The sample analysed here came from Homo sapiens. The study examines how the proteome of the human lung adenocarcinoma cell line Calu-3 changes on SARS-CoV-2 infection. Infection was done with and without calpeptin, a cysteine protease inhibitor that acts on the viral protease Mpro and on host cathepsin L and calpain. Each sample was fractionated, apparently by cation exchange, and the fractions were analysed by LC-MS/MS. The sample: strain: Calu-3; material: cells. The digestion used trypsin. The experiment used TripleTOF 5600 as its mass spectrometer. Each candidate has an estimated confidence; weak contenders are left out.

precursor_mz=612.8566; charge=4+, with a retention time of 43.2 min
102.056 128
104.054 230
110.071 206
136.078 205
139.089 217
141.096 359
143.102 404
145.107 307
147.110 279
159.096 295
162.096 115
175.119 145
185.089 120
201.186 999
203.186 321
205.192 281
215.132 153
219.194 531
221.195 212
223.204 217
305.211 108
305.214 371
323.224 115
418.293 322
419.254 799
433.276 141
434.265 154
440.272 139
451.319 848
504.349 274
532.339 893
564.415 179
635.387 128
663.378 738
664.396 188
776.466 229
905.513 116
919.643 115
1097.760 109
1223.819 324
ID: [iTRAQ8plex]-NLMIETTEDTIK[iTRAQ8plex]K[iTRAQ8plex]
ID confidence: almost certain
PTMs: an iTRAQ 8-plex tag on the N-terminus, an iTRAQ 8-plex tag on K12 and an iTRAQ 8-plex tag on K13 | Elemental formula: C86[13C]21H186N25[15N]3O33S | Monoisotopic mass: 2447.4073 Da | Mass error: -4.1 ppm | Matched intensity: 40% | Bond coverage: 7 of 12 | From protein: RNA-binding protein 47 (RBM47, A0AV96) | Residues: 252-264 | Protein's organism: Homo sapiens | Precursor neutral mass: 2447.397 Da | Stretches of unproven order: T6-D9, T10-K12
Ions assigned:
451.319: y1
1097.760: y4
419.254: b1
532.339: b2
663.378: b3
776.466: b4
905.513: b5
504.349: a2
635.387: a3
102.056: E immonium
104.054: M immonium
305.214: intact tag